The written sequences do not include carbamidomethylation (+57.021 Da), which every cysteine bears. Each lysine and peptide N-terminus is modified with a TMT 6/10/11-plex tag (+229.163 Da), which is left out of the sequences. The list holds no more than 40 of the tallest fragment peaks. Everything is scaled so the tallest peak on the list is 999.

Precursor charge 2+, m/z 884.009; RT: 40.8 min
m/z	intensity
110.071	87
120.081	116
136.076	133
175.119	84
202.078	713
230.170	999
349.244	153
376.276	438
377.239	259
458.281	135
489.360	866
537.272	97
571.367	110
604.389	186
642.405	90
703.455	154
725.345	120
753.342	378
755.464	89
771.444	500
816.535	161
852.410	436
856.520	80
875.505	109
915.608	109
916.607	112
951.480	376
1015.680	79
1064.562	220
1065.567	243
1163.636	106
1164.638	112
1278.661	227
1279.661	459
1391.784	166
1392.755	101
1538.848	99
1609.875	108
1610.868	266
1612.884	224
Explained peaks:
m/z 376.276: y1 +K
m/z 489.360: y2 +I
m/z 604.389: y3 +D
m/z 703.455: y4 +V
m/z 816.535: y5 +L
m/z 915.608: y6 +V
m/z 377.239: b1 +F
m/z 537.272: b2 +C
m/z 753.342: b4 +SE
m/z 852.410: b5 +V
m/z 951.480: b6 +V
m/z 1064.562: b7 +L
m/z 1163.636: b8 +V
m/z 1278.661: b9 +D
m/z 349.244: a1
m/z 725.345: a4
m/z 120.081: immonium F
m/z 230.170: intact tag
m/z 916.607: y6 isotope
m/z 1065.567: b7 isotope
m/z 1164.638: b8 isotope
Candidate peptides:
1. FCSEVVLVDIK (confidence 0.99)
Modified residues: only the fixed ones | Bond coverage: 9 of 10 | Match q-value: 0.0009 | Measured neutral mass: 1766.003 Da | Specificity: one end was not made by the enzyme | Stretches of unproven order: S3-E4

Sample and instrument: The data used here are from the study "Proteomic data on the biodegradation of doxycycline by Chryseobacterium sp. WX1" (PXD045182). Sample origin: Chryseobacterium sp. P567. Sample details: strain: WX1; material: cells; time: 24 h; medium: doxycycline degradation medium. Digestion enzyme: trypsin. Setup: Orbitrap Exploris 480, HCD.